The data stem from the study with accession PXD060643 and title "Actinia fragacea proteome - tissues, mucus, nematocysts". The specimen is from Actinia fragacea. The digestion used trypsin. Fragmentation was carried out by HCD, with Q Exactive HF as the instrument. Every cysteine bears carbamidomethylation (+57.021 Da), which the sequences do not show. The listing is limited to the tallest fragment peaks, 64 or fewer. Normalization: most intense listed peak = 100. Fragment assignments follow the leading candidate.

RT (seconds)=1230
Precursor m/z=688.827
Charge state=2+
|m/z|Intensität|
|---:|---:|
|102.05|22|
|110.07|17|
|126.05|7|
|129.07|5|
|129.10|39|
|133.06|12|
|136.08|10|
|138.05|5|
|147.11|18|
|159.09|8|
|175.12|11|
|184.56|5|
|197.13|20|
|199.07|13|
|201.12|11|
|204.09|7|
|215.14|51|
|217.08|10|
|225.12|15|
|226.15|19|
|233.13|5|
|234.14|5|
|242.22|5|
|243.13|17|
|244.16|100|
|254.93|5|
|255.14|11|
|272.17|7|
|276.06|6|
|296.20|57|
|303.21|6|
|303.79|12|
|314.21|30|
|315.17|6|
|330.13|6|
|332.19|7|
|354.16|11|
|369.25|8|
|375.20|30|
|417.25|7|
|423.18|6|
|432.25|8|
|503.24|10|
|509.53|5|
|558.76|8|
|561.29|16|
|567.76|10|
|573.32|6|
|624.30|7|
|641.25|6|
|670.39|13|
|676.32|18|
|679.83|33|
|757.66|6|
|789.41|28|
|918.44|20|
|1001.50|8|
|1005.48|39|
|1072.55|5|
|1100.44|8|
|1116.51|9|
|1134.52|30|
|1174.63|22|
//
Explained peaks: 147.11 (y1 +K), 303.21 (y2 +R), 432.25 (y3 +E), 561.29 (y4 +E), 676.32 (y5 +D), 789.41 (y6 +L), 918.44 (y7 +E), 1005.48 (y8 +S), 503.24 (y8^2+), 1134.52 (y9 +E), 567.76 (y9^2+), 624.30 (y10^2+ +L), 243.13 (b2 +EL), 129.10 (y1-H2O), 1116.51 (y9-H2O), 558.76 (y9-H2O^2+), 225.12 (b2-H2O), 354.16 (b3-H2O), 102.05 (a1), 215.14 (a2), 679.83 (prec-H2O^2+)
Peptide: ELESELDEERK
P(correct): 0.99
Could also be: none in contention
Matched intensity: 43%
Bond coverage: 10 of 10
From protein: Myosin-10-like (LOC116307794, A0A6P8J216)
Position in protein: 1588-1598
Observed mass: 1375.639 Da
Residues whose order the peaks leave open: none